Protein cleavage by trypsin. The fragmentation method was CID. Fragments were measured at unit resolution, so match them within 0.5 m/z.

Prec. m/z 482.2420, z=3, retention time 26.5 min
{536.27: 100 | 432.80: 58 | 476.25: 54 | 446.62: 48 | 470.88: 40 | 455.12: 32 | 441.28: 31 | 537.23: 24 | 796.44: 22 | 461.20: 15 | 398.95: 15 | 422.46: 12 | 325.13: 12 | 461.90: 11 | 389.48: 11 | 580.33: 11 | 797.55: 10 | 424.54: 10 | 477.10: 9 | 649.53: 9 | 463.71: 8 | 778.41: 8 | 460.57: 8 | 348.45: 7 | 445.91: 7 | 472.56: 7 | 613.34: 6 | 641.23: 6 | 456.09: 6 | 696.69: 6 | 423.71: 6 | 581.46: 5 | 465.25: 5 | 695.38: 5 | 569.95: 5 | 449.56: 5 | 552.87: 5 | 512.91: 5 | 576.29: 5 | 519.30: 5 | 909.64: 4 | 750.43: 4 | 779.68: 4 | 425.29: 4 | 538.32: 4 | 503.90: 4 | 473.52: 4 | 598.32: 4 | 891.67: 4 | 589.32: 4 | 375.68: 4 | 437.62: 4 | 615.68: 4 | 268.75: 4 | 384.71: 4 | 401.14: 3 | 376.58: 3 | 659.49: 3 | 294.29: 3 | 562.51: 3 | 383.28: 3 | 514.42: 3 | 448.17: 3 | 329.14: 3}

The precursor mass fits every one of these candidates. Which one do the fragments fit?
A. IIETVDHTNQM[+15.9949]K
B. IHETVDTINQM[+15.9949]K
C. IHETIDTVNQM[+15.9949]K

Answer B: IHETVDTINQM[+15.9949]K.

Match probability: 0.99
Fragment matches:
y2	294.29
y5++	325.13
b7++	398.95
b8++	455.12
precursor-H2O+++	476.25
y4-NH3	519.30
y4	536.27
y4 isotope	537.23
b10++	576.29
b5	580.33
b5 isotope	581.46
y5	649.53
b6	695.38
y6	750.43
b7-H2O	778.41
b7	796.44
b7 isotope	797.55
b8	909.64